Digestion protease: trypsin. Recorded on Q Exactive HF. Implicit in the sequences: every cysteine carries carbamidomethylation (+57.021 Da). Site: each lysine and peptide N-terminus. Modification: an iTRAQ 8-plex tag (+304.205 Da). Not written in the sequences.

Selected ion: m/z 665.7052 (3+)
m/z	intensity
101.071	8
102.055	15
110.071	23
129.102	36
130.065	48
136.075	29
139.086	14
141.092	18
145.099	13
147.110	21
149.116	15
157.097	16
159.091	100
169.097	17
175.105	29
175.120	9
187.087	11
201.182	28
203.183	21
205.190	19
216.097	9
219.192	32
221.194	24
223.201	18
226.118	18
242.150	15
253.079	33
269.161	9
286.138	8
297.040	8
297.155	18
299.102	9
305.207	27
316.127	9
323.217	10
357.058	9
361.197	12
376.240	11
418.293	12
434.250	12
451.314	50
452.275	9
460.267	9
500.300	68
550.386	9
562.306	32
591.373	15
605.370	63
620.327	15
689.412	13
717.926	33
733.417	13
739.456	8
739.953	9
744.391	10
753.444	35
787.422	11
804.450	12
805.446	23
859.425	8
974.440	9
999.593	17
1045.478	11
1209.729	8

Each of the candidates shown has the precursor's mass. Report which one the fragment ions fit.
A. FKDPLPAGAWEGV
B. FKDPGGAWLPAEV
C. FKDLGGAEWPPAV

A, FKDPLPAGAWEGV. In terms of matched b and y ions, the counts are 9 for A, 3 for B and 3 for C.

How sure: secure
Ion assignments:
ion	m/z
y(2)+	175.105
b(1)+	452.275
b(3)+	999.593
b(3)++	500.300
b(5)+	1209.729
b(5)++	605.370
b(7)++	689.412
b(8)++	717.926
b(9)++	753.444
y(2)-H2O+	157.097
y(3)-H2O+	286.138
imm(E)	102.055
imm(W)	159.091
intact tag	305.207